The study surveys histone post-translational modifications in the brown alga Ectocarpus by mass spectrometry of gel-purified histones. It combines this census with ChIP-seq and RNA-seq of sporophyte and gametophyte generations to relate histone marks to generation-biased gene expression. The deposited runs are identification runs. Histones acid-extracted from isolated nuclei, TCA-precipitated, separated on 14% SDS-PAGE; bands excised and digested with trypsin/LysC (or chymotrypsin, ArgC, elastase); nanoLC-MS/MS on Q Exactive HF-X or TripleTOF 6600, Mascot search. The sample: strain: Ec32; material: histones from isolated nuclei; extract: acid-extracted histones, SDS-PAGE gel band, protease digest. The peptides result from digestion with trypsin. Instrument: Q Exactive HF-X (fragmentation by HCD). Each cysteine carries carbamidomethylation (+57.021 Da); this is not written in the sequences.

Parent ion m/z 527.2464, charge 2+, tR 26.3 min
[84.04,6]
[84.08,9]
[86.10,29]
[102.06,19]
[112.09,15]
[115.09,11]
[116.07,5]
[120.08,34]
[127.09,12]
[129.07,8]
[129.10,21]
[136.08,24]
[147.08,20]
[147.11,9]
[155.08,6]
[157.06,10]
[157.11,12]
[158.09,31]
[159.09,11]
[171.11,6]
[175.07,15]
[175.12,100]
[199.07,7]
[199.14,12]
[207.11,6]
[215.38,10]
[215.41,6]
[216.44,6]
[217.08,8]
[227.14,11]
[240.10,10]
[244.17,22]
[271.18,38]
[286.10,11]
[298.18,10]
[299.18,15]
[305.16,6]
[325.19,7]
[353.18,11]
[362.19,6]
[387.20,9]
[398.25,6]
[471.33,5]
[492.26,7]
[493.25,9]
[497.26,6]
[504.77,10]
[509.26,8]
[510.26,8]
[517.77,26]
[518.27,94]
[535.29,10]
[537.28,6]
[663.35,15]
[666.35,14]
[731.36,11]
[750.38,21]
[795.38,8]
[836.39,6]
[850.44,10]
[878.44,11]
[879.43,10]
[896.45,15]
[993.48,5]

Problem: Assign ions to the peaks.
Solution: 518.27 -> y5-NH3; 120.08 -> F immonium; 244.17 -> y2; 129.10 -> y1-H2O; 750.38 -> y8; 147.08 -> a2; 102.06 -> E immonium; 663.35 -> y7; 175.07 -> b2; 227.14 -> y2-NH3; 286.10 -> b3-H2O; 535.29 -> y5; 157.06 -> b2-H2O; 879.43 -> y9; 147.11 -> y1; 84.08 -> K-NH3 immonium; 84.04 -> E-H2O immonium

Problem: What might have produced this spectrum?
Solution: SSESGAGSFPK (almost certain)

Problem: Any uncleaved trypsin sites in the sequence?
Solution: It has none.

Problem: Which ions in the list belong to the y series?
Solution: y1, y2, y5, y7, y8 and y9.